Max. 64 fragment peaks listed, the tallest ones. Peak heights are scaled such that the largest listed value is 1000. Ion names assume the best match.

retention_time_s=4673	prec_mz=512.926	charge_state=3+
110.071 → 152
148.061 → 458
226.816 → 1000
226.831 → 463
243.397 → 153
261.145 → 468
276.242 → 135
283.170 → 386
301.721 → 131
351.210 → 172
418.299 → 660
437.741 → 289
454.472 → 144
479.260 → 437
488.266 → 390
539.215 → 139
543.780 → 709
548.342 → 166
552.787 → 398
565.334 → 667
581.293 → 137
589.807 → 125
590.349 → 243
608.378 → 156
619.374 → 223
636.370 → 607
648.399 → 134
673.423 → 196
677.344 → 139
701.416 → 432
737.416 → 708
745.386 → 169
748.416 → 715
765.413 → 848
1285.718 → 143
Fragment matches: {"590.349": "b3", "737.416": "b4", "437.741": "b5²⁺", "488.266": "b6²⁺", "552.787": "b7²⁺", "479.260": "b6-H2O²⁺", "543.780": "b7-H2O²⁺", "110.071": "immonium H"}
Matches: {"(tmtpro)-EGVFHTEWLD": "fairly high, 95%"}
PTMs: a TMTpro tag on the N-terminus | Formula: C65[13C]7H102N14[15N]2O21 | Calculated monoisotopic mass: 1535.7581 Da | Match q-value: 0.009 | Neutral mass: 1535.756 Da | Stretches of unproven order: E1-V3, W8-D10

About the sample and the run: The proteins underwent trypsin digestion. Spectrometer: Orbitrap Fusion Lumos.